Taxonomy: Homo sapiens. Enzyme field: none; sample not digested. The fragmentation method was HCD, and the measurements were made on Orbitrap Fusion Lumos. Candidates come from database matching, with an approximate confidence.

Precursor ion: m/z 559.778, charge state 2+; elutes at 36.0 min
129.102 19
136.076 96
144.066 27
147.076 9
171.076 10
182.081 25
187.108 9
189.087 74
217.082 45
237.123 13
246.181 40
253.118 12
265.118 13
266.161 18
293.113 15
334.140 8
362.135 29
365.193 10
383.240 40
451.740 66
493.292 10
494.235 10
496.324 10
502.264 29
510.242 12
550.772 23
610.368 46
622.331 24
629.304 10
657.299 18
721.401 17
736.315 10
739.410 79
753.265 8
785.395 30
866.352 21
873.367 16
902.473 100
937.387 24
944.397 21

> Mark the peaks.
246.181 -> y2 +KV, 383.240 -> y3 +H, 496.324 -> y4 +L, 610.368 -> y5 +N, 739.410 -> y6 +E, 902.473 -> y7 +Y, 451.740 -> y7++, 502.264 -> y8++ +T, 217.082 -> b2 +DT, 736.315 -> b6, 873.367 -> b7 +H, 721.401 -> y6-H2O, 362.135 -> b3-H2O, 189.087 -> a2, 550.772 -> prec-H2O++, 237.123 -> int. TY-CO, 265.118 -> int. TY, 266.161 -> int. HK, 293.113 -> int. YE, 365.193 -> int. NLH, 493.292 -> int. NLHK, 494.235 -> int. ENLH, 136.076 -> immonium Y

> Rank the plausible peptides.
DTYENLHKV
ID confidence: 99%

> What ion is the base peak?
The peak at m/z 902.473 is assigned to y7, which represents the last 7 residues (YENLHKV), charge 1+.

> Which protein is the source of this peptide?
Transferrin receptor protein 2 (TFR2, Q9UP52), residues 602 to 610.

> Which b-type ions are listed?
b2, b6 and b7.

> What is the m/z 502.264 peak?
Ion y8++ is the peak at m/z 502.264: the last 8 residues (TYENLHKV), charge 2+.